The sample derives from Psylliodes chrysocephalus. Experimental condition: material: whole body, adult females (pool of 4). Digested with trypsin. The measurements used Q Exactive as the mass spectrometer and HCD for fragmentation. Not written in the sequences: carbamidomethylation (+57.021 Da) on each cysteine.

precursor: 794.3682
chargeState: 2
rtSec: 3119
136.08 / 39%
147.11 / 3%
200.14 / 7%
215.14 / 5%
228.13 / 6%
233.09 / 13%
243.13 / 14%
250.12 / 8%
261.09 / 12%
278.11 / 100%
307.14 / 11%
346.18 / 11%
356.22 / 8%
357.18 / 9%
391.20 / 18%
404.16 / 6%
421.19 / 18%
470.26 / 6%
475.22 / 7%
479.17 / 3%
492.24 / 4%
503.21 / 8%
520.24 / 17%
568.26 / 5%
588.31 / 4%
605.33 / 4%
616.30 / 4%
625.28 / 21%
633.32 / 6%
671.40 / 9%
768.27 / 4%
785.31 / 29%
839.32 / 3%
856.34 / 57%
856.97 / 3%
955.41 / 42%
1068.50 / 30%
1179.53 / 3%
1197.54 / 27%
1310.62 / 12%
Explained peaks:
147.11,y1
307.14,y2
421.19,y3
568.26,y4
625.28,y5
785.31,y6
856.34,y7
955.41,y8
1068.50,y9
1197.54,y10
1310.62,y11
278.11,b2
391.20,b3
520.24,b4
633.32,b5
404.16,y3-NH3
839.32,y7-NH3
1179.53,y10-H2O
261.09,b2-NH3
503.21,b4-NH3
616.30,b5-NH3
250.12,a2
492.24,a4
605.33,a5
200.14,internal NI-CO
215.14,internal IE-CO
228.13,internal NI
243.13,internal IE
356.22,internal IEL
357.18,internal NIE
470.26,internal NIEL
479.17,internal CGFN
136.08,Imm-Y
Proposed peptide: YNIELVACGFNCK
ID confidence: confident, 99%
Chemical formula: C69H106N18O21S2; Error: -0.2 ppm; Intensity explained: 91%; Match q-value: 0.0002; Precursor neutral mass: 1586.722 Da; Stretches of unproven order: Y1-N2